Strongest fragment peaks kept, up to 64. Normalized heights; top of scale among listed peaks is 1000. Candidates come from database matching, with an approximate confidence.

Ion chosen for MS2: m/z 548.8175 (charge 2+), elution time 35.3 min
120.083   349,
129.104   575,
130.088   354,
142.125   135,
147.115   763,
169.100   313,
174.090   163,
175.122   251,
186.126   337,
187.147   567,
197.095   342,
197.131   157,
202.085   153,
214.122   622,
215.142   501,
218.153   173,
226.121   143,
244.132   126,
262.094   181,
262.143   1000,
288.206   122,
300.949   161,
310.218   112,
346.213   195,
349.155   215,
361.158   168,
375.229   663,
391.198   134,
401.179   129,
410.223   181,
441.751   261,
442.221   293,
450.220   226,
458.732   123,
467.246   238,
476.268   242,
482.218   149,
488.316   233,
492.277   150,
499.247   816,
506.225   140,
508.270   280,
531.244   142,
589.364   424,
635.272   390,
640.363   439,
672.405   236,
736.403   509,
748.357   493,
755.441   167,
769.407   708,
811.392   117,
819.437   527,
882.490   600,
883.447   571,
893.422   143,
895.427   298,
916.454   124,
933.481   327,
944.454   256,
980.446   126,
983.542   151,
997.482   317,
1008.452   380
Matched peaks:
175.122  y1 +R
288.206  y2 +L
640.363  y5 +NTH
769.407  y6 +E
882.490  y7 +I
441.751  y7^2+
983.542  y8 +T
492.277  y8^2+
215.142  b2 +LT
197.131  b2-H2O
310.218  b3-H2O
187.147  a2
Possible sequences:
#1 LTIENTHLR (very high)
Molecular formula: C47H81N15O15; Monoisotopic mass: 1095.6037 Da; Error: +15.3 ppm; Matched intensity: 20%; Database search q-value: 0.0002; Protein match: Replication initiation control protein YabA (dnaH, A0A1D2L6U8)

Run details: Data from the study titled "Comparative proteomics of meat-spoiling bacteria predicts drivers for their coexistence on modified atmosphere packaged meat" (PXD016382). Sample conditions: material: bacterial cells; medium: meat simulation medium; time: exponential growth phase. Protease used: trypsin. MS instrument: Q Exactive HF-X | fragmentation: HCD.